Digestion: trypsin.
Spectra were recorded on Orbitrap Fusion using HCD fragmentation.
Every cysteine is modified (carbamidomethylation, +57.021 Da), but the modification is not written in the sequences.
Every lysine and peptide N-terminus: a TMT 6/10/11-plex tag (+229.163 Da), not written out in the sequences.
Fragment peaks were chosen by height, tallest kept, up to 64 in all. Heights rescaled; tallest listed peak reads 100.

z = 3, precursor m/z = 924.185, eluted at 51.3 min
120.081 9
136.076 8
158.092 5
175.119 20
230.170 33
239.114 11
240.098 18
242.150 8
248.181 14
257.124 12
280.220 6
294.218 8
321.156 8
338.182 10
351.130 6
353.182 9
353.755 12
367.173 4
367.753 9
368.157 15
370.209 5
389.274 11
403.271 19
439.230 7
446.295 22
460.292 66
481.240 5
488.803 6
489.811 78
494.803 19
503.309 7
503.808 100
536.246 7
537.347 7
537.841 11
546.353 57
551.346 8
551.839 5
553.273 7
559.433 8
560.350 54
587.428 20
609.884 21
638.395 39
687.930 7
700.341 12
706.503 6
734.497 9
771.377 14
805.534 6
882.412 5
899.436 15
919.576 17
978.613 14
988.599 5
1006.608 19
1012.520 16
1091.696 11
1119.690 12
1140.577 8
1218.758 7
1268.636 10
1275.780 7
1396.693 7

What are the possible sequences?
1. KFANSLVGVQQQLQAFNTYR (prob. 99%)

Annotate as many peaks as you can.
| m/z | ion |
|---|---|
| 120.081 | imm F |
| 136.076 | imm Y |
| 158.092 | y1-NH3 |
| 175.119 | y1 |
| 230.170 | intact tag |
| 242.150 | internal QL |
| 257.124 | internal QQ |
| 294.218 | b1++ |
| 321.156 | y2-NH3 |
| 338.182 | y2 |
| 367.753 | b2++ |
| 370.209 | internal QQL |
| 403.271 | b3++ |
| 439.230 | y3 |
| 460.292 | b4++ |
| 494.803 | b5-H2O++ |
| 503.808 | b5++ |
| 536.246 | y4-NH3 |
| 551.346 | b6-H2O++ |
| 551.839 | b6-NH3++ |
| 553.273 | y4 |
| 559.433 | a1 |
| 560.350 | b6++ |
| 587.428 | b1 |
| 609.884 | b7++ |
| 638.395 | b8++ |
| 687.930 | b9++ |
| 700.341 | y5 |
| 706.503 | a2 |
| 734.497 | b2 |
| 771.377 | y6 |
| 805.534 | b3 |
| 882.412 | y7-NH3 |
| 899.436 | y7 |
| 919.576 | b4 |
| 978.613 | a5 |
| 988.599 | b5-H2O |
| 1006.608 | b5 |
| 1012.520 | y8 |
| 1091.696 | a6 |
| 1119.690 | b6 |
| 1140.577 | y9 |
| 1218.758 | b7 |
| 1268.636 | y10 |
| 1275.780 | b8 |
| 1396.693 | y11 |

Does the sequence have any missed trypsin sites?
Yes; the enzyme missed 1, after K1.